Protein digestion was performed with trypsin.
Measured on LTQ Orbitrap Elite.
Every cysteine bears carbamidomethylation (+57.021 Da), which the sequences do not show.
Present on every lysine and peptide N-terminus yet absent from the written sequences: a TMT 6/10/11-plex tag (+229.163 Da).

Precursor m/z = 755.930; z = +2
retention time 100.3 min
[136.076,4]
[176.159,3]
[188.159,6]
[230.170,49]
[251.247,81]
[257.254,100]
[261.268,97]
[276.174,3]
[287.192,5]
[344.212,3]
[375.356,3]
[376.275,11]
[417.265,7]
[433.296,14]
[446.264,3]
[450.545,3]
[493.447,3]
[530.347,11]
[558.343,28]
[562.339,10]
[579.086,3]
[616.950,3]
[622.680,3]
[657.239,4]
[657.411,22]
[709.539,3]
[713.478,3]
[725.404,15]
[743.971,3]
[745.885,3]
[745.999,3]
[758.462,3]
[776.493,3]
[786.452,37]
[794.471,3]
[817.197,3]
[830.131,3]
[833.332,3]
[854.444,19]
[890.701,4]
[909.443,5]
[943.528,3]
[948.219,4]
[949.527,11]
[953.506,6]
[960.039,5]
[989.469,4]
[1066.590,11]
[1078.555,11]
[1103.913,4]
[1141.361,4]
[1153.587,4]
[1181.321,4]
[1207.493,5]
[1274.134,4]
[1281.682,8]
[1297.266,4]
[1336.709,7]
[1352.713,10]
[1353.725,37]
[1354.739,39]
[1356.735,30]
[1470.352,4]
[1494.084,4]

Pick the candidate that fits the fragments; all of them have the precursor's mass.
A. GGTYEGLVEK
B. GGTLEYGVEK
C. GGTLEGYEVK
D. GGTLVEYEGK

Best fit: D
Counting the matched b and y ions gives 4 for A, 6 for B, 6 for C and 14 for D.

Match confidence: 0.99
Marked peaks: 376.275 -> y1, 433.296 -> y2, 562.339 -> y3, 725.404 -> y4, 854.444 -> y5, 953.506 -> y6, 1066.590 -> y7, 287.192 -> b1, 344.212 -> b2, 558.343 -> b4, 657.411 -> b5, 786.452 -> b6, 949.527 -> b7, 1078.555 -> b8, 417.265 -> a3, 530.347 -> a4, 758.462 -> a6, 136.076 -> Y immonium, 230.170 -> intact tag